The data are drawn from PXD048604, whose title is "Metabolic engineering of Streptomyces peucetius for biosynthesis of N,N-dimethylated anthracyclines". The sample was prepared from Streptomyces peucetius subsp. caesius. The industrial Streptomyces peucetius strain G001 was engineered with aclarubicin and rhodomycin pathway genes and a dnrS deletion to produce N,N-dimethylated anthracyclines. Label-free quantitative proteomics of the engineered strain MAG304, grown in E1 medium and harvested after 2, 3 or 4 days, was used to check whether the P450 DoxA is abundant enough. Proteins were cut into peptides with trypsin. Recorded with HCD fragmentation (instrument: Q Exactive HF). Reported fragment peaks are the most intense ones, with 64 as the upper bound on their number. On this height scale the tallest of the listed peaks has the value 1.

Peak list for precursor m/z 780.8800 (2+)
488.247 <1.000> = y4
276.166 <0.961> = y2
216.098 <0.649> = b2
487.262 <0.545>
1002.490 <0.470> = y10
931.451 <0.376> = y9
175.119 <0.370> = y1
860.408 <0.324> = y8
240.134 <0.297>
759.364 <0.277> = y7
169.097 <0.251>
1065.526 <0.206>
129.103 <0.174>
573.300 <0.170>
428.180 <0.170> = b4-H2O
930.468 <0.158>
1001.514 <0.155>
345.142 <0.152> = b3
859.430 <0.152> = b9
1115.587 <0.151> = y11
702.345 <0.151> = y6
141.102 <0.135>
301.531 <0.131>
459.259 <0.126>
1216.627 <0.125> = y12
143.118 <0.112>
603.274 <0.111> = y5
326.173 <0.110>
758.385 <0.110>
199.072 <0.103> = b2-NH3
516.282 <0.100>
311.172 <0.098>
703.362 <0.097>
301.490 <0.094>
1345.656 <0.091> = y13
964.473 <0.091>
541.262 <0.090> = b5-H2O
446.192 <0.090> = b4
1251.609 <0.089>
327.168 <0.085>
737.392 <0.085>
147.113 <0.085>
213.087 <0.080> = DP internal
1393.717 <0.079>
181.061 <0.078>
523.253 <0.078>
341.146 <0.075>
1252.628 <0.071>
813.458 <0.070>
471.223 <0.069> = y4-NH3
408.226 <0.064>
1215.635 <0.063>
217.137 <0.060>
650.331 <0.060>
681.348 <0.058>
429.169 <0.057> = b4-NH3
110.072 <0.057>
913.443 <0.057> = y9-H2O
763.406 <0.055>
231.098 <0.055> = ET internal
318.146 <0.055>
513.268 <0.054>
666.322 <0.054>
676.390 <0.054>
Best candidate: SQETLAATGVDPN[Deamidated]TR
ID confidence: 0.99
Calculated monoisotopic mass: 1559.7427 Da | Share of listed intensity explained: 57% | Bonds covered: 12 of 14 | Source protein: Small ribosomal subunit protein uS13 (rpsM, A0ABY6IA36) | Residues: 30-44 | Residues the ladder does not order: S1-Q2, P12-N13